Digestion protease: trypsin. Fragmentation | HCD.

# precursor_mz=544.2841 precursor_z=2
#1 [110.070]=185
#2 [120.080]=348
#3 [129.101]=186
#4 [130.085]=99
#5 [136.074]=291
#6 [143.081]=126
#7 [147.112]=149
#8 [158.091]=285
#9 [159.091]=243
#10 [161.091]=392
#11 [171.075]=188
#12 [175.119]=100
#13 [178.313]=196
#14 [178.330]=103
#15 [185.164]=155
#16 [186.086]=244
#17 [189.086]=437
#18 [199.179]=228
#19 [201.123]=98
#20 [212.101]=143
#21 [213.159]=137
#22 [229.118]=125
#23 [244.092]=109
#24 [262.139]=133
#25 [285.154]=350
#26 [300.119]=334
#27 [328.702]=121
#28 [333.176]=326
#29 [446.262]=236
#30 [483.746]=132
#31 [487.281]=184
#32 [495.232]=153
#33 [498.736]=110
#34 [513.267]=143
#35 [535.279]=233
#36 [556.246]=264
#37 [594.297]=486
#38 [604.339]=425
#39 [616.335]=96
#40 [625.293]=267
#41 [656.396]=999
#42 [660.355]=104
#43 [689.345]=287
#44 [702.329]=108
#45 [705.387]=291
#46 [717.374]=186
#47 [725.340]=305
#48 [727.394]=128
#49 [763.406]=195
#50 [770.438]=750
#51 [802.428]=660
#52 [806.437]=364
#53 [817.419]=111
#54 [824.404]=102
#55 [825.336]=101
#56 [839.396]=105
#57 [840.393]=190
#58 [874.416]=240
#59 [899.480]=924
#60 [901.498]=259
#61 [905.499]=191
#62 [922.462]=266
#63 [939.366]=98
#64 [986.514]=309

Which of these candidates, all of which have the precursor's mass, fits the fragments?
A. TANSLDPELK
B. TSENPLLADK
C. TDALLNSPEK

Chosen: B (TSENPLLADK). Ion types: b and y; matched: 2 for A, 10 for B and 2 for C.

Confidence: 99%
Annotated peaks: 656.396 y6; 899.480 y8; 770.438 y7; 189.086 b2; 161.091 a2; 300.119 b3-18; 333.176 y3; 986.514 y9; 446.262 y4; 535.279 precursor-18(2+); 171.075 b2-18; 129.101 y1-18; 147.112 y1; 262.139 y2; 328.702 y6(2+); 130.085 y1-17